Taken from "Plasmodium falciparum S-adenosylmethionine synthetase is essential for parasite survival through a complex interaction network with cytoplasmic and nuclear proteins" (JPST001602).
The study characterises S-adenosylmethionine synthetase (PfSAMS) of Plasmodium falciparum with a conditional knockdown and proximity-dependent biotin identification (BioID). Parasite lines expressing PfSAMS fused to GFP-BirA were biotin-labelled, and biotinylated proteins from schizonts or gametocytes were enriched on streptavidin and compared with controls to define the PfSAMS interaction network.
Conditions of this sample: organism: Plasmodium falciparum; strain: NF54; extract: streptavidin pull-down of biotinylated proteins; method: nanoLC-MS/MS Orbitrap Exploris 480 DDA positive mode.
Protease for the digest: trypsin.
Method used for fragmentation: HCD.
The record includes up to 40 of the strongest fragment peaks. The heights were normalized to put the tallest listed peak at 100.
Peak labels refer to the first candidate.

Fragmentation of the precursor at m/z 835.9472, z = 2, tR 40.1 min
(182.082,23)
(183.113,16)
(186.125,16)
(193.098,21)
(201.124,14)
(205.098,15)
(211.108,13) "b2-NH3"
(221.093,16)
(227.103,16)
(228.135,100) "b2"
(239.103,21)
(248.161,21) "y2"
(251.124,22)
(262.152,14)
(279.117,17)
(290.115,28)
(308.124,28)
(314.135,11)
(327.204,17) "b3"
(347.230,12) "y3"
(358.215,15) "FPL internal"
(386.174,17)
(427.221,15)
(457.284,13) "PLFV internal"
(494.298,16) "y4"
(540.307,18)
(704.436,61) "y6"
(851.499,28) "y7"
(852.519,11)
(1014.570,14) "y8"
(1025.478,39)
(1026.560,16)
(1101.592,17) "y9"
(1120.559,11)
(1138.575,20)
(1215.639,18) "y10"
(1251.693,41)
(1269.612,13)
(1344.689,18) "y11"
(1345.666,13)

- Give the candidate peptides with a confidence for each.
  LNVENSYFPLFVTK
Assignment confidence: 0.99
Other candidates: none found

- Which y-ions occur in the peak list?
  y2, y3, y4, y6, y7, y8, y9, y10 and y11.